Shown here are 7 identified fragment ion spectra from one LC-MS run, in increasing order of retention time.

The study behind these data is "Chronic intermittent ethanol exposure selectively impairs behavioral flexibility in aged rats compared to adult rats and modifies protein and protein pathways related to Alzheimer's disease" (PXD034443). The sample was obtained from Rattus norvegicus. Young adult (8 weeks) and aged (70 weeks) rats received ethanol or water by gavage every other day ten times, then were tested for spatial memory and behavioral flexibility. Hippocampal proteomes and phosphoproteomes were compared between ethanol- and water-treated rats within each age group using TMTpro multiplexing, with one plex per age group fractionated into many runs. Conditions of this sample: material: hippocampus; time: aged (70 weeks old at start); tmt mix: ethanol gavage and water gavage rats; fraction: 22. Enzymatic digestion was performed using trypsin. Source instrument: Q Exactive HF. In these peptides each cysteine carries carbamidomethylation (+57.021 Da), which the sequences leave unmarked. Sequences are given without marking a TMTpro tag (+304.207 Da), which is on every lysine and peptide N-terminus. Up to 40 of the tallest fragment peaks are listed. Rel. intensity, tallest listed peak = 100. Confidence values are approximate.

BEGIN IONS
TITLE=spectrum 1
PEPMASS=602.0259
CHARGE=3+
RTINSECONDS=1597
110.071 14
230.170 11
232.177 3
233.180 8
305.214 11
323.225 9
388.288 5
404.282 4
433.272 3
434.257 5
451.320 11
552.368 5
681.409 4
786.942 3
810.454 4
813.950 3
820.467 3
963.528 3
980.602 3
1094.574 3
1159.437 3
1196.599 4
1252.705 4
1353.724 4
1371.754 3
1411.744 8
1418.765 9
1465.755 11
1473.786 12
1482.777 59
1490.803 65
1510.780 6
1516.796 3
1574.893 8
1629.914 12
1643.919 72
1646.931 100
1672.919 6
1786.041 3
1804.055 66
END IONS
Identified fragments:
- 451.320: y1 +K
- 552.368: y2 +T
- 681.409: y3 +E
- 810.454: y4 +E
- 434.257: b1 +E
- 1252.705: b5
- 1804.055: prec
- 305.214: intact tag
Ranking:
1) EKQEETK, probability 0.90
Calculated monoisotopic mass: 1803.0560 Da
Error: -0.1 ppm
Protein's organism: Rattus norvegicus

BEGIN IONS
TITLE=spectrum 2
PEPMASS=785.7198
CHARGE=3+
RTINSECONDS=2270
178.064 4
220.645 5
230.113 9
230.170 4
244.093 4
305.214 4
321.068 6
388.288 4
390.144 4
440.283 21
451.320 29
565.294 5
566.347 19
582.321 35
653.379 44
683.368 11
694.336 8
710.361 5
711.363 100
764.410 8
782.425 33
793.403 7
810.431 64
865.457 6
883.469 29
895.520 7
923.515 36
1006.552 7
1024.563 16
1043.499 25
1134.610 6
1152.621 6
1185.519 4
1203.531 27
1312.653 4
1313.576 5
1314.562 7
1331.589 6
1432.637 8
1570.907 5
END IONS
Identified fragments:
- 451.320: y1 +K
- 566.347: y2 +D
- 653.379: y3 +S
- 782.425: y4 +E
- 883.469: y5 +T
- 1043.499: y6 +C
- 1203.531: y7 +C
- 1331.589: y8 +Q
- 1432.637: y9 +T
- 582.321: b2 +YN
- 711.363: b3 +E
- 810.431: b4 +V
- 923.515: b5 +L
- 1024.563: b6 +T
- 1152.621: b7 +Q
- 1312.653: b8 +C
- 764.410: y4-18
- 865.457: y5-18
- 1185.519: y7-18
- 1313.576: y8-18
- 1314.562: y8-17
- 565.294: b2-17
- 694.336: b3-17
- 793.403: b4-17
- 1006.552: b6-18
- 1134.610: b7-18
- 440.283: a1
- 683.368: a3
- 895.520: a5
- 230.113: int TQ
- 244.093: int NE
- 321.068: int CC
- 390.144: int TQC
- 305.214: intact tag
Ranking:
1) YNEVLTQCCTESDK, probability 0.99
Calculated monoisotopic mass: 2354.1379 Da
Error: -0.2 ppm
Protein's organism: Rattus norvegicus

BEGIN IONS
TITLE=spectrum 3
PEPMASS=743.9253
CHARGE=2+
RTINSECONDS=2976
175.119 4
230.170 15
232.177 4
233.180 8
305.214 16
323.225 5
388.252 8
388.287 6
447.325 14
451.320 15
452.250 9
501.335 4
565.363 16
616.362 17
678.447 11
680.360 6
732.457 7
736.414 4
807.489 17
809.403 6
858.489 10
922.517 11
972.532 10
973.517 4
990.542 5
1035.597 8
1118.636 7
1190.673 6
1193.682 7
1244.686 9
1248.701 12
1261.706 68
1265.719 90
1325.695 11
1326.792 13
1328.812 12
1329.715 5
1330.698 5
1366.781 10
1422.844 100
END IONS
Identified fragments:
- 451.320: y1 +K
- 565.363: y2 +N
- 678.447: y3 +L
- 807.489: y4 +E
- 922.517: y5 +D
- 1035.597: y6 +I
- 452.250: b1 +M(+15.99)
- 680.360: b3 +ID
- 809.403: b4 +E
- 501.335: b2-64
- 616.362: b3-64
- 858.489: b5-64
- 972.532: b6-64
- 305.214: intact tag
Ranking:
1) M(+15.99)IDELNK, probability 0.99
Calculated monoisotopic mass: 1485.8358 Da
Error: +0.2 ppm
Protein's organism: Rattus norvegicus

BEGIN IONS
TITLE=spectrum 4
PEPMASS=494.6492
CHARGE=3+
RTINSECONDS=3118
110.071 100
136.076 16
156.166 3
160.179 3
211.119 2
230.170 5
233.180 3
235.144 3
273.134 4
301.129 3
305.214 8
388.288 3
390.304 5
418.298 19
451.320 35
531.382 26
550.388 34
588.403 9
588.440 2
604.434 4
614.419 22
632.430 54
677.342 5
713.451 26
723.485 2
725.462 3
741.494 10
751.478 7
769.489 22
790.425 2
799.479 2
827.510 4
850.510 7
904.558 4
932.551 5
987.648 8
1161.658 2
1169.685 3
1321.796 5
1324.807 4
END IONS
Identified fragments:
- 451.320: y1 +K
- 550.388: y2 +V
- 713.451: y3 +Y
- 850.510: y4 +H
- 418.298: b1 +L
- 531.382: b2 +L
- 632.430: b3 +T
- 769.489: b4 +H
- 932.551: b5 +Y
- 614.419: b3-18
- 751.478: b4-18
- 390.304: a1
- 604.434: a3
- 741.494: a4
- 904.558: a5
- 273.134: int HY-28
- 301.129: int HY
- 110.071: Imm-H
- 136.076: Imm-Y
- 305.214: intact tag
Ranking:
1) LLTHYVK, probability 0.99
Calculated monoisotopic mass: 1480.9263 Da
Error: -0.3 ppm
Protein's organism: Rattus norvegicus

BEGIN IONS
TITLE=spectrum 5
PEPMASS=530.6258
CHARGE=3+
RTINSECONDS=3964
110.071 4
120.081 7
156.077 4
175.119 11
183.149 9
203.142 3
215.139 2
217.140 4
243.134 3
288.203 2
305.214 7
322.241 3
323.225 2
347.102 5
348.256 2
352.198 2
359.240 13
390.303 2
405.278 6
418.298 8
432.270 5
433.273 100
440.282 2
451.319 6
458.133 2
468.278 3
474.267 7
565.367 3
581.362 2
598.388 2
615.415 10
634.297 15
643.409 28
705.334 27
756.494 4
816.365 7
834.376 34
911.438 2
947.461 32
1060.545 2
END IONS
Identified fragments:
- 175.119: y1 +R
- 288.203: y2 +L
- 359.240: y3 +A
- 474.267: y4 +D
- 634.297: y5 +C
- 705.334: y6 +A
- 834.376: y7 +E
- 947.461: y8 +L
- 1060.545: y9 +L
- 433.273: b1 +Q
- 643.409: b3 +PL
- 756.494: b4 +L
- 816.365: y7-18
- 405.278: a1
- 615.415: a3
- 215.139: int LE-28
- 243.134: int LE
- 347.102: int ACD
- 305.214: intact tag
Ranking:
1) QPLLEACDALR, probability 0.99
Calculated monoisotopic mass: 1588.8568 Da
Error: -0.8 ppm

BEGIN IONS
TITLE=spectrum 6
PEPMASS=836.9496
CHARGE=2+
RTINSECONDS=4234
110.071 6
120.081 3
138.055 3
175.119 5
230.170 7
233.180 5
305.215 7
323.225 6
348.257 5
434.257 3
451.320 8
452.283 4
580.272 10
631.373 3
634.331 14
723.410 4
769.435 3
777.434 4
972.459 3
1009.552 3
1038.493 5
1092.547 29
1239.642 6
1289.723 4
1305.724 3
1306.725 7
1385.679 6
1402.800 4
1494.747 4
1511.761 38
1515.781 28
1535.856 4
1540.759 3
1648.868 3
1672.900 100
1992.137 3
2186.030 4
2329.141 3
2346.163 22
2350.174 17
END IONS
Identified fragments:
- 175.119: y1 +R
- 1009.552: y8
- 1239.642: y10 +TE
- 434.257: b1 +E
- 777.434: b4 +TEL
- 1672.900: prec
- 305.215: intact tag
Ranking:
1) ETELYNTVMLR, probability 0.90
Calculated monoisotopic mass: 1671.8826 Da
Error: +1.2 ppm
Protein's organism: Rattus norvegicus

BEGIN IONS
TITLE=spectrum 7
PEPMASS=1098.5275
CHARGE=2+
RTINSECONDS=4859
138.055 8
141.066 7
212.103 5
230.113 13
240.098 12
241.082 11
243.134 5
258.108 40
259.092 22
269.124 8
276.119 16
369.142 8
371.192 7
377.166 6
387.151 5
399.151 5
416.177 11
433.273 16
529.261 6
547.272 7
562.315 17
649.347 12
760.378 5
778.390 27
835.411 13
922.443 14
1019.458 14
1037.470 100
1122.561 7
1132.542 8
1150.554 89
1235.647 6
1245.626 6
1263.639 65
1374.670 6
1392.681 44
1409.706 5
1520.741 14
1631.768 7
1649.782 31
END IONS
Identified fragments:
- 276.119: y2 +QE
- 377.166: y3 +T
- 547.272: y5 +LG
- 433.273: b1 +Q
- 562.315: b2 +E
- 649.347: b3 +S
- 778.390: b4 +E
- 835.411: b5 +G
- 922.443: b6 +S
- 1037.470: b7 +D
- 1150.554: b8 +L
- 1263.639: b9 +L
- 1392.681: b10 +E
- 1520.741: b11 +Q
- 1649.782: b12 +E
- 258.108: y2-18
- 259.092: y2-17
- 416.177: y4-18
- 529.261: y5-18
- 760.378: b4-18
- 1019.458: b7-18
- 1132.542: b8-18
- 1245.626: b9-18
- 1374.670: b10-18
- 1631.768: b12-18
- 1122.561: a8
- 1235.647: a9
- 212.103: int TQ-18
- 230.113: int TQ
- 243.134: int LE
- 369.142: int EQE-18
- 371.192: int LEQ
- 387.151: int EQE
Ranking:
1) QESEGSDLLEQELGTQE, probability 0.99
Calculated monoisotopic mass: 2195.0402 Da
Error: +0.1 ppm
Protein's organism: Rattus norvegicus